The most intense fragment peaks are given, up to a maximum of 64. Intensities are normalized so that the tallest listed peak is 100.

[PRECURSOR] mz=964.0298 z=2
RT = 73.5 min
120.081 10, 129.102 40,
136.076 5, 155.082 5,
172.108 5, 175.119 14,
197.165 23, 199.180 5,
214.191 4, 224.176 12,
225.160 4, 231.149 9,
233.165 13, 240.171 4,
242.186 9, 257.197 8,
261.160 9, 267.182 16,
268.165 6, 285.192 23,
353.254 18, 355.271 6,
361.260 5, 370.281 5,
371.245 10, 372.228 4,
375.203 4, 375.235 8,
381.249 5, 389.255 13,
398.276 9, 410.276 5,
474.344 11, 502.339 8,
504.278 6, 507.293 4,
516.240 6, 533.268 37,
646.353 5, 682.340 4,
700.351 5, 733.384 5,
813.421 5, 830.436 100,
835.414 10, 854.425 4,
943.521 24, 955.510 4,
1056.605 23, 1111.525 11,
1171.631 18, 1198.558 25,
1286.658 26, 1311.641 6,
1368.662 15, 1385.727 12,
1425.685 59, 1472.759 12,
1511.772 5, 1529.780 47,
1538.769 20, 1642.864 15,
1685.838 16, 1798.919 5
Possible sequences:
1) [+43.0058]-KLIGSVDDLLPSLPSSSR, 0.99
Mods: carbamylation on the N-terminus | Intensity explained: 50% | Backbone bonds with an ion: 14 of 17 | Observed mass: 1926.045 Da | Order taken from the database: P14-S17
Peak annotations:
120.081 10 "unknown", 129.102 40 "unknown",
136.076 5 "unknown", 155.082 5 "unknown",
172.108 5 "b1", 175.119 14 "y1",
197.165 23 "unknown", 199.180 5 "unknown",
214.191 4 "unknown", 224.176 12 "unknown",
225.160 4 "unknown", 231.149 9 "unknown",
233.165 13 "unknown", 240.171 4 "unknown",
242.186 9 "unknown", 257.197 8 "a2",
261.160 9 "unknown", 267.182 16 "b2-18",
268.165 6 "b2-17", 285.192 23 "b2",
353.254 18 "unknown", 355.271 6 "unknown",
361.260 5 "unknown", 370.281 5 "a3",
371.245 10 "unknown", 372.228 4 "unknown",
375.203 4 "unknown", 375.235 8 "unknown",
381.249 5 "b3-17", 389.255 13 "unknown",
398.276 9 "b3", 410.276 5 "unknown",
474.344 11 "unknown", 502.339 8 "unknown",
504.278 6 "unknown", 507.293 4 "unknown",
516.240 6 "y5-17", 533.268 37 "y5",
646.353 5 "y6", 682.340 4 "unknown",
700.351 5 "unknown", 733.384 5 "y7",
813.421 5 "unknown", 830.436 100 "y8",
835.414 10 "unknown", 854.425 4 "b8-17",
943.521 24 "y9", 955.510 4 "precursor-17^2",
1056.605 23 "y10", 1111.525 11 "unknown",
1171.631 18 "y11", 1198.558 25 "unknown",
1286.658 26 "y12", 1311.641 6 "unknown",
1368.662 15 "unknown", 1385.727 12 "y13",
1425.685 59 "unknown", 1472.759 12 "y14",
1511.772 5 "y15-18", 1529.780 47 "y15",
1538.769 20 "unknown", 1642.864 15 "y16",
1685.838 16 "unknown", 1798.919 5 "unknown"
Likely co-fragmented peptide: KLFIGGLSFETTEESLR/2 at m/z 964.01, with b2 242.186; y3 375.235; b3 389.255; b4 502.339; y4 504.278; y7 835.414; y9 1111.525; y10 1198.558; y11 1311.641; y12 1368.662; y13 1425.685; y14 1538.769; y15 1685.838; y16 1798.919

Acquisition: Organism of origin: Homo sapiens. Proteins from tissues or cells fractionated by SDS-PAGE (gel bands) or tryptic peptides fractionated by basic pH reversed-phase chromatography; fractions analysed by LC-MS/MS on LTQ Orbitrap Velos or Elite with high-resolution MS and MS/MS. The sample: clinical group: histologically normal; time: adult; material: natural killer cells; extract: basic reversed-phase peptide fractionation; method: basic reversed-phase fractionation, LTQ Orbitrap Elite; fraction: 25. The peptides result from digestion with trypsin. Method used for fragmentation: HCD.